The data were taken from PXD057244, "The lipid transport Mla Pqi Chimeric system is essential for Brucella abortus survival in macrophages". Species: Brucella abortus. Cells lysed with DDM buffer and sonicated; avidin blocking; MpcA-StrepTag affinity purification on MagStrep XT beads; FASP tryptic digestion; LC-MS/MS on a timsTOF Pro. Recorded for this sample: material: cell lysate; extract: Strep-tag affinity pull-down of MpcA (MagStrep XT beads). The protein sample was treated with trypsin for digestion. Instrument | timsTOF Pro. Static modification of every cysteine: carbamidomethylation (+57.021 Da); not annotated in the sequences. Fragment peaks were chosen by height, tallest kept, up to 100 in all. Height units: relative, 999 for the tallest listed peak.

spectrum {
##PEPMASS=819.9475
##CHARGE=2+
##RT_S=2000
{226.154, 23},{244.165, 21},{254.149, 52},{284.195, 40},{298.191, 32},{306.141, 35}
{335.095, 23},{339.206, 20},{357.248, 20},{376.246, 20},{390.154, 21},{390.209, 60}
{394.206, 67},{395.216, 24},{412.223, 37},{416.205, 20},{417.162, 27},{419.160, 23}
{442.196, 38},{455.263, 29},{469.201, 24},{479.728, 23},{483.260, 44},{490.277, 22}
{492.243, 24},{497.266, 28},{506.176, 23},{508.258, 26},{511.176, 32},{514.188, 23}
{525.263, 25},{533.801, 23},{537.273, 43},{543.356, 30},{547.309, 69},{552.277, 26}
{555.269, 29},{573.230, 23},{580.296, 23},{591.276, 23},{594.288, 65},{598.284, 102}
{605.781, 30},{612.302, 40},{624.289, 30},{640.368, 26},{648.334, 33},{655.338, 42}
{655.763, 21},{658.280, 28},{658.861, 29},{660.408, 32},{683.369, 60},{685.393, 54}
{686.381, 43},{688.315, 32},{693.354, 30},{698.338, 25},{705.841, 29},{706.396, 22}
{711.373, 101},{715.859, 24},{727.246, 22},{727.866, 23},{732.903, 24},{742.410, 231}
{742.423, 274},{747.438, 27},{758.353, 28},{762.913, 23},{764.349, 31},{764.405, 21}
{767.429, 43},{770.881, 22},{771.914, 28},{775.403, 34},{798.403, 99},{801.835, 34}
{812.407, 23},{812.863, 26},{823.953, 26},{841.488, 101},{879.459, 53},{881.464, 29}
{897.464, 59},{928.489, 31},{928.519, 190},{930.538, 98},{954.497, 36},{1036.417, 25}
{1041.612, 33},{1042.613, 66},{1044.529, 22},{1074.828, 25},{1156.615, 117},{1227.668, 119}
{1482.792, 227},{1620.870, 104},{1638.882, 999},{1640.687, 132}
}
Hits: {"VGPASADLSVGPVVSQR": "near certain, 99%"}
Modified residues: none; Calculated mass: 1637.8737 Da; Precursor mass error: +4.1 ppm; Intensity explained: 54%; Bond coverage: 10 of 16; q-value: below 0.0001; Protein: Aldehyde dehydrogenase family protein (BruAb2_0954, Q576U8); Protein's organism: Brucella abortus; Neutral mass: 1637.880 Da; Order taken from the database: V1-G2, A4-S5, P12-V14, S15-R17
Matched peaks: p at 1638.88, y7 at 742.42, y15 at 1482.79, y9 at 928.52, y12 at 1227.67, y11 at 1156.62, b7 at 598.28, y8 at 841.49, b8 at 711.37, b9 at 798.40, b5-H2O at 394.21, y3 at 390.21, a8 at 683.37, b10 at 897.46, y6 at 685.39, b10-H2O at 879.46, b3 at 254.15, b6 at 483.26, PASAD internal at 442.20, b5 at 412.22, b11 at 954.50, y10 at 1041.61, b8-H2O at 693.35, a6 at 455.26, y15-H2O(2+) at 732.90, a3 at 226.15